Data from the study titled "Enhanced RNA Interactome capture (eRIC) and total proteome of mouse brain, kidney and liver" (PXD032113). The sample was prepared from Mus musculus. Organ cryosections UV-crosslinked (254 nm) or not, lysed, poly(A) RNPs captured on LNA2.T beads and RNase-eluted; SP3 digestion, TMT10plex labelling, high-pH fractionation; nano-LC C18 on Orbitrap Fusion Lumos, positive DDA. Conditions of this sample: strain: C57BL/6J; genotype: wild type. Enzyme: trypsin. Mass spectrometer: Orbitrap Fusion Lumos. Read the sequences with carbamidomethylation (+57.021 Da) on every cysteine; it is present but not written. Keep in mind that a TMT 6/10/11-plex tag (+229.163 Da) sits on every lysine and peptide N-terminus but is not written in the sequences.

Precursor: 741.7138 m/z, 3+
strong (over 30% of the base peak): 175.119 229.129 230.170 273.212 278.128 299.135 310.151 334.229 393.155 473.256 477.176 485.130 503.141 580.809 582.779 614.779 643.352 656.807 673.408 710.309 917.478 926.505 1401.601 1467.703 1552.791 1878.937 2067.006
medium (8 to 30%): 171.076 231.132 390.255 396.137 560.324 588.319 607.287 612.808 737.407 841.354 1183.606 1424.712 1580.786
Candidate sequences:
* DGAP[+15.9949]GRP[+15.9949]GAP[+15.9949]GSP[+15.9949]GLP[+15.9949]GQIGR (confidence 40%)
* anything else (confidence 60%)
Observed mass: 2222.120 Da
Peak labels:
175.119: y1+
643.352: y6+
926.505: y9+
1183.606: y12+
1424.712: y15+
473.256: b3+
1467.703: b14+
1580.786: b15+
1552.791: a15+
230.170: whole tag